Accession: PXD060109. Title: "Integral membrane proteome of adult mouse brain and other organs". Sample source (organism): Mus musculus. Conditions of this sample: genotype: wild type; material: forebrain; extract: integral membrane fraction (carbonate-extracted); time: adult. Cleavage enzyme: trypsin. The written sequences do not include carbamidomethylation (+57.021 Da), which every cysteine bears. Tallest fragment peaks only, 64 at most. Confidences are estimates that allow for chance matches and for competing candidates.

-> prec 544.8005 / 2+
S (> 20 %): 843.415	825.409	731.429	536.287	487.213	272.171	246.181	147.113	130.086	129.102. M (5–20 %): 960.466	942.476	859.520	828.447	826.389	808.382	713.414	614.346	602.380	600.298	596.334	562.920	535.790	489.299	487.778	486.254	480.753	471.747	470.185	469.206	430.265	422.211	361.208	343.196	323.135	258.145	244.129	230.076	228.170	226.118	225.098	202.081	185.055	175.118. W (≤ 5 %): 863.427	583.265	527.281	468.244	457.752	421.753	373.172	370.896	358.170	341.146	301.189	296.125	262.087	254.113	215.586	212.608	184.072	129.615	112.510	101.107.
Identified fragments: y1 at 147.113, y2 at 246.181, y3 at 361.208, y4 at 489.299, y5 at 602.380, y6 at 731.429, y7 at 859.520, y7(2+) at 430.265, y8(2+) at 487.778, b2 at 230.076, b3 at 358.170, b4 at 487.213, b5 at 600.298, b7 at 843.415, b7(2+) at 422.211, b8 at 942.476, b8(2+) at 471.747, y1-H2O at 129.102, y1-NH3 at 130.086, y2-H2O at 228.170, y3-H2O at 343.196, y6-H2O at 713.414, y7-NH3(2+) at 421.753, b3-NH3 at 341.146, b4-H2O at 469.206, b4-NH3 at 470.185, b5-NH3 at 583.265, b7-H2O at 825.409, b7-NH3 at 826.389, a2 at 202.081, p-H2O(2+) at 535.790, p-NH3(2+) at 536.287, internal DK at 244.129, internal KE at 258.145, internal DKE at 373.172, internal DKEI at 486.254, imm(K) at 101.107
Top candidate: NDKEIKDVK
Probability correct: 0.99
Next best: none
Monoisotopic mass: 1087.5873 Da
Mass error: -0.8 ppm
Share of listed intensity explained: 77%
Source protein: Cell adhesion molecule 2 (Cadm2, Q8BLQ9)
Neutral mass: 1087.586 Da